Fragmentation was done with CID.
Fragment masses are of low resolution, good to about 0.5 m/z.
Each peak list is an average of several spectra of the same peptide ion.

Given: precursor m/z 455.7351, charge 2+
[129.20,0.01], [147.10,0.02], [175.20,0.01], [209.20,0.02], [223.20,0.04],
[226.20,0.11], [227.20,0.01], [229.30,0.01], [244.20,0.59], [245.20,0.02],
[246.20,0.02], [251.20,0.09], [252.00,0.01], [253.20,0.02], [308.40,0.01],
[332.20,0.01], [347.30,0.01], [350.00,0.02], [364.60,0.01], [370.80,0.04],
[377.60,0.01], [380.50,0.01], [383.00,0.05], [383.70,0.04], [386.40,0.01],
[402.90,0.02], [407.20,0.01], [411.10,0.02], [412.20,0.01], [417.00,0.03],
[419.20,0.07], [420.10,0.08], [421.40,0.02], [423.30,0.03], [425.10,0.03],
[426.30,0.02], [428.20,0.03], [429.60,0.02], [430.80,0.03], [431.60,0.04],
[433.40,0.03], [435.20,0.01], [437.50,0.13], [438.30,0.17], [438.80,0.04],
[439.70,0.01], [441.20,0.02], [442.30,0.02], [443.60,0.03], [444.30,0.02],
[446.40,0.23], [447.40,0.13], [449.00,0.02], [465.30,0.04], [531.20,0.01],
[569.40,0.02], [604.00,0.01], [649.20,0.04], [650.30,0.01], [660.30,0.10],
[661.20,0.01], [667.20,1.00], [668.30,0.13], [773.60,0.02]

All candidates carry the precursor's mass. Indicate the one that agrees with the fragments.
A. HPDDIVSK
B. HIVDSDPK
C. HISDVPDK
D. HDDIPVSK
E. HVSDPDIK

HIVDSDPK, candidate B.

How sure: 0.99
Annotated peaks:
- y1, 147.10
- a2, 223.20
- y2-H2O, 226.20
- y2, 244.20
- b2, 251.20
- y4-H2O, 428.20
- y4, 446.40
- b4, 465.30
- y6, 660.30
- y6 isotope, 661.20
- b6, 667.20
- b6 isotope, 668.30